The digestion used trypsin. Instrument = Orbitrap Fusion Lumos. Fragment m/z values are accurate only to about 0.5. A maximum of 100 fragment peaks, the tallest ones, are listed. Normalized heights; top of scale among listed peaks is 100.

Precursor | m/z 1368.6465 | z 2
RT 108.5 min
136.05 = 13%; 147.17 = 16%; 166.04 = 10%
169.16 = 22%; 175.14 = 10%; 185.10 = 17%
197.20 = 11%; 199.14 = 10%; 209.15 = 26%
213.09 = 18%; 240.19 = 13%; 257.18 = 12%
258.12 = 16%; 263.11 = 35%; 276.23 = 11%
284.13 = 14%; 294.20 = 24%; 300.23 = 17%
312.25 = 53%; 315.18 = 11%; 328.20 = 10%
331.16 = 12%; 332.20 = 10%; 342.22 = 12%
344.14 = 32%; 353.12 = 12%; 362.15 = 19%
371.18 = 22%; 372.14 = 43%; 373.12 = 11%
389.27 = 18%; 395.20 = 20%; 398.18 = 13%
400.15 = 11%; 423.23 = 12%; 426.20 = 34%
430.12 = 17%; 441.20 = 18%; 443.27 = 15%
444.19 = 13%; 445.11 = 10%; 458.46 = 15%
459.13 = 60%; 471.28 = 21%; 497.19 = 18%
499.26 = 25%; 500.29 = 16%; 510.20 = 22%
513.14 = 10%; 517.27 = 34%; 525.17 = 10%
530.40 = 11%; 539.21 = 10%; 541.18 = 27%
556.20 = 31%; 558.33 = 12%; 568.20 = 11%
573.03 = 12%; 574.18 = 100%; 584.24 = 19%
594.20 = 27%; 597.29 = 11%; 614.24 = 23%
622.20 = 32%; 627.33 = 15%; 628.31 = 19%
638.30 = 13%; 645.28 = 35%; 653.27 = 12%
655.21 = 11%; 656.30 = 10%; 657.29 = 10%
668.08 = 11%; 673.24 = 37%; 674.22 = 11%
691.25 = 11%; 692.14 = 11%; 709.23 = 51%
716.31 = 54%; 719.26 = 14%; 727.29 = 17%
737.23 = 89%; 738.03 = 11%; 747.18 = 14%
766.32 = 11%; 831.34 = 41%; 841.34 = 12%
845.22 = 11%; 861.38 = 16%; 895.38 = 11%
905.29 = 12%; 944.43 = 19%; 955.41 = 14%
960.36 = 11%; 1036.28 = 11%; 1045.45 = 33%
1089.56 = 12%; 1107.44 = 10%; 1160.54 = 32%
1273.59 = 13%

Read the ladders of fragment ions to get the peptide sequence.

Precursor: m/z 1368.6465; charge: 2+; neutral mass: 2735.278 Da.

y ladder, starting at 19.018 for water plus a proton, read from the C-terminus:
y1 147.17: +128.15 = K/Q
y2 276.23: +129.06 = E
y3 389.27: +113.04 = L/I
y4 517.27: +128.00 = K/Q
y5 645.28: +128.01 = K/Q
y6 716.31: +71.03 = A
y7 831.34: +115.03 = D
y8 944.43: +113.09 = L/I
y9 1045.45: +101.02 = T
y10 1160.54: +115.09 = D
y11 1273.59: +113.05 = L/I
Spacing between the final y ion and MH+: 1462.70 = a stretch of undetermined residues

Reading the b ions from the N-terminus, with a proton (1.007) as the start:
b2 213.09: +212.08 = perhaps D + P, or L/I + V (order unknown)
b3 312.25: +99.16 = V
b4 459.13: +146.88 = a mass that would fit F, or M(+15.99)
b5 574.18: +115.05 = D
b6 737.23: +163.05 = Y
b8 905.29: +168.06 = perhaps A + P (order unknown)
b9 1036.28: +130.99 = M
b10 1107.44: +71.16 = A

The complement of y 1273.59 lies 356.26 from b 1107.44: a stretch of undetermined residues

Partial sequence: (212.08 Da)V(146.88 Da)DY(168.06 Da)MA(356.26 Da)LDTLDA(K/Q)(K/Q)LE(K/Q). Leu and Ile weigh the same, so both are written L.

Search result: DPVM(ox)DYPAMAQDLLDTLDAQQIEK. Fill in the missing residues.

212.08: DP, 212.080 by calculation
146.88: M(ox), 147.035 by calculation
168.06: PA, 168.090 by calculation
356.26: QDL, 356.170 by calculation
Calculated mass 2735.267 Da; observed 2735.278 Da.

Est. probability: 99%
Interpreted peaks: 136.05: imm(Y) | 147.17: y1 | 185.10: a2 | 213.09: b2 | 258.12: y2-H2O | 276.23: y2 | 284.13: a3 | 312.25: b3 | 371.18: y3-H2O | 372.14: y3-NH3 | 373.12: y3-NH3 isotope | 389.27: y3 | 441.20: b4-H2O | 459.13: b4 | 499.26: y4-H2O | 517.27: y4 | 556.20: b5-H2O | 574.18: b5 | 627.33: y5-H2O | 628.31: y5-NH3 | 645.28: y5 | 709.23: a6 | 716.31: y6 | 719.26: b6-H2O | 737.23: b6 | 831.34: y7 | 905.29: b8 | 944.43: y8 | 1036.28: b9 | 1045.45: y9 | 1107.44: b10 | 1160.54: y10 | 1273.59: y11